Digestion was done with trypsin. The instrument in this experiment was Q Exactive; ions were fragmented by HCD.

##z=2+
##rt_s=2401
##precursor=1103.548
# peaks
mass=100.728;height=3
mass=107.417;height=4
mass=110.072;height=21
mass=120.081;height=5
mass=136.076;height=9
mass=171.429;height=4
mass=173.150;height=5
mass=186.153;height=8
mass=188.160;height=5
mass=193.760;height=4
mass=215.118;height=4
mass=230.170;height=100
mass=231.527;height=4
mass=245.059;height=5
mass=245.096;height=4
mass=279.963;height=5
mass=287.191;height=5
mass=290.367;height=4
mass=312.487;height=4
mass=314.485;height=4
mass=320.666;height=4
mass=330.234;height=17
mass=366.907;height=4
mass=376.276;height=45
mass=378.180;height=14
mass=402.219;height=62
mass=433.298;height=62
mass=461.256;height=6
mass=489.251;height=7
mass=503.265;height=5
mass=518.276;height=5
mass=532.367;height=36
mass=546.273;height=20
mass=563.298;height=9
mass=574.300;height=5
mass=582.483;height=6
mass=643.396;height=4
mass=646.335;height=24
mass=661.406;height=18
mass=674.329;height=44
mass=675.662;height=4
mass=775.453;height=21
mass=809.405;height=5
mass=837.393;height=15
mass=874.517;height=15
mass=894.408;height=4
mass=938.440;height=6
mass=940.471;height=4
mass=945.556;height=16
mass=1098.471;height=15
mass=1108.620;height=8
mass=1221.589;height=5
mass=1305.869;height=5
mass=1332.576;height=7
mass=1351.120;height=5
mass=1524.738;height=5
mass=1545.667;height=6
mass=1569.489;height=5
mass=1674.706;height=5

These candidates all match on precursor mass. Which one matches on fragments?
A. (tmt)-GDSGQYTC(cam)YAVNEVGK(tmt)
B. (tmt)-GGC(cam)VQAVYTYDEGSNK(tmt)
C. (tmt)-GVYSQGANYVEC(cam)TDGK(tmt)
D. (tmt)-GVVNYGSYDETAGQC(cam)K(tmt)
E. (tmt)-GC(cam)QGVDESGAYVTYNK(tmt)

Answer: A ((tmt)-GDSGQYTC(cam)YAVNEVGK(tmt)). In terms of matched b and y ions, the counts are 19 for A, 2 for B, 5 for C, 2 for D and 2 for E.

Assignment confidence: 99%
Identified fragments: 136.08: imm. Y | 230.17: cleaved tag | 287.19: b1 | 376.28: y1 | 402.22: b2 | 433.30: y2 | 461.26: a3 | 489.25: b3 | 518.28: a4 | 532.37: y3 | 546.27: b4 | 643.40: y4-H2O | 646.34: a5 | 661.41: y4 | 674.33: b5 | 775.45: y5 | 837.39: b6 | 874.52: y6 | 938.44: b7 | 945.56: y7 | 1098.47: b8 | 1108.62: y8 | 1332.58: b10 | 1545.67: b12 | 1674.71: b13